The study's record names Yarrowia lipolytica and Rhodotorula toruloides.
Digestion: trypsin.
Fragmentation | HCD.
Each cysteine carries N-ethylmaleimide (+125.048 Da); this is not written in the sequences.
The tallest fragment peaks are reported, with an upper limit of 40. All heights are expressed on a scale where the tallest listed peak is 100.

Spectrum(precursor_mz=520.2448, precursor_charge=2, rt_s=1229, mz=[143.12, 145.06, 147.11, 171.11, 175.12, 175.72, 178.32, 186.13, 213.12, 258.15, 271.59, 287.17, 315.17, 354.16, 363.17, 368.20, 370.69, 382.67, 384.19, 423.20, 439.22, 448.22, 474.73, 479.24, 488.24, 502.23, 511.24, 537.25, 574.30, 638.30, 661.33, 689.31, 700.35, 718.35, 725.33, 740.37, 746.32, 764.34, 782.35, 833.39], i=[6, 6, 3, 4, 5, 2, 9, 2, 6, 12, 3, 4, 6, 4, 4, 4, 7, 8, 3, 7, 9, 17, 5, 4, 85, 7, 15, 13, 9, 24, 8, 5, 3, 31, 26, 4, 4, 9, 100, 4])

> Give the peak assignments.
143.12 internal GL-CO, 145.06 b2, 171.11 internal GL, 175.12 y1, 258.15 b3, 287.17 a4, 315.17 b4, 354.16 y6-H2O(2+), 363.17 y6(2+), 382.67 y7-H2O(2+), 384.19 b5-H2O, 423.20 y3, 439.22 y8-H2O(2+), 448.22 y8(2+), 511.24 precursor-H2O(2+), 537.25 y4, 574.30 y5-CH4SO, 638.30 y5, 661.33 y6-CH4SO, 718.35 y7-CH4SO, 725.33 y6, 764.34 y7-H2O, 782.35 y7

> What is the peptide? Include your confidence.
* SGLGSTNTM[+15.9949]R (confident)

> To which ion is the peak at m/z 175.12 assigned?
m/z 175.12 is due to y1, that is, the last residue (R), charge 1+.